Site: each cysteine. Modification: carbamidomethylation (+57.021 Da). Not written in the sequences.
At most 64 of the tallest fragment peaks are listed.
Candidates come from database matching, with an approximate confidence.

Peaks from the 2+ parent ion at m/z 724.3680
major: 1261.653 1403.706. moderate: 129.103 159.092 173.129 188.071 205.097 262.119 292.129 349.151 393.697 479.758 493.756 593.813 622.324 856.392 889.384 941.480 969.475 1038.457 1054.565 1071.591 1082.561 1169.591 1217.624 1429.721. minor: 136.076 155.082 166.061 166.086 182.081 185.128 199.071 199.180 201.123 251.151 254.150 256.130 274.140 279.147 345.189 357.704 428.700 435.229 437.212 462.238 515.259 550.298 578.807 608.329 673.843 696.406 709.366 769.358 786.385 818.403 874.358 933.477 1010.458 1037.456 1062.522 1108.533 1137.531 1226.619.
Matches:
1) TQRERDSLISGW: 0.99
PTMs: none; Elemental formula: C61H98N20O21; Theoretical neutral mass: 1446.7215 Da; Protein match: Phosphoethanolamine N-methyltransferase 2 (pmt-2, Q22993); Residues: 401-412; Protein's organism: Caenorhabditis elegans; Observed mass: 1446.721 Da; Order not shown by the fragments: Q2-R3, R5-D6
Explained peaks: 159.092 immonium W; 173.129 internal-SL-CO; 201.123 internal-SL; 205.097 y1+; 262.119 y2+; 349.151 y3+; 393.697 b6++; 428.700 b7-NH3++; 437.212 b7++; 462.238 y4+; 493.756 b8++; 515.259 b4+; 550.298 b9++; 593.813 b10++; 622.324 b11++; 673.843 y11++; 769.358 b6-NH3+; 786.385 b6+; 856.392 b7-NH3+; 933.477 y8+; 969.475 b8-NH3+; 1062.522 y9+; 1082.561 b9-NH3+; 1169.591 b10-NH3+; 1226.619 b11-NH3+

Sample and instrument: Sample origin: Caenorhabditis elegans. Recorded for this sample: strain: syp-4::ha(ie29); gfp::cosa-1(meIs8); genotype: HA-tagged SYP-4, GFP-tagged COSA-1; material: meiotic nuclei from germline; time: young adult (48 hours after L1); medium: peptone-enriched nematode growth medium with E. coli OP50; treatment: bait: anti-HA antibody (SYP-4::HA); extract: anti-HA immunoprecipitation, in-gel digestion. The peptides come from proteins digested with chymotrypsin.